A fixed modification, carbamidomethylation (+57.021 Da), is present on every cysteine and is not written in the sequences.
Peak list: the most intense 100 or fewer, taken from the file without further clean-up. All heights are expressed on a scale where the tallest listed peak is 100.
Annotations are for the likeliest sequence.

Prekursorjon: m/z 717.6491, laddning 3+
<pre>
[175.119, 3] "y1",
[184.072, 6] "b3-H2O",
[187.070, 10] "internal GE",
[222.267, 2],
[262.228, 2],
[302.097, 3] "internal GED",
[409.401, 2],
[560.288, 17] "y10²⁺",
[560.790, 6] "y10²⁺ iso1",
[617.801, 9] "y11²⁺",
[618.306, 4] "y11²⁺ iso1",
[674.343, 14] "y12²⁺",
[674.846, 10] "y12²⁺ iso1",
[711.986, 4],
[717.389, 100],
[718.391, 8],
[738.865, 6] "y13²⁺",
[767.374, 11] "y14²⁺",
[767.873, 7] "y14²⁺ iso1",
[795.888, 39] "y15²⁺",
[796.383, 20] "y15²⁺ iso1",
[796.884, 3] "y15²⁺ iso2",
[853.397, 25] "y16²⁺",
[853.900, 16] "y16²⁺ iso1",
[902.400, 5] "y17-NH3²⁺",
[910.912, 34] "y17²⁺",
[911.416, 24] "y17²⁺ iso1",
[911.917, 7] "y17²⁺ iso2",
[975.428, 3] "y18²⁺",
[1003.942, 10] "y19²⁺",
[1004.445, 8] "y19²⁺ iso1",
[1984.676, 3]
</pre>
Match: GSGEDDGGELDSNAQAGYRPR, probability 99%
Modified residues: none
Molecular formula: C85H131N29O37
Monoisotopic mass: 2149.9261 Da
Error: -0.3 ppm
Share of listed intensity explained: 71%
Backbone bonds with an ion: 11 of 20
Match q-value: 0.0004
Protein match: Pentatricopeptide repeat-containing protein 2, mitochondrial (BV898_06269, A0A1W0WX04)
Organism: Hypsibius exemplaris
Precursor neutral mass: 2149.925 Da
Order not shown by the fragments: G1-S2, S12-P20

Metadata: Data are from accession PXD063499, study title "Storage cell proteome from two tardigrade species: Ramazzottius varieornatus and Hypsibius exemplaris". The study covers Ramazzottius varieornatus and Hypsibius exemplaris. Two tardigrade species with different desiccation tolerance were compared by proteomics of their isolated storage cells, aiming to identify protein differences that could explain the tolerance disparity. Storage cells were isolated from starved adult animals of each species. Recorded for this sample: material: storage cells; treatment: starved 48 h. Proteolysis: trypsin. MS/MS on Orbitrap Exploris 480, fragmentation by HCD.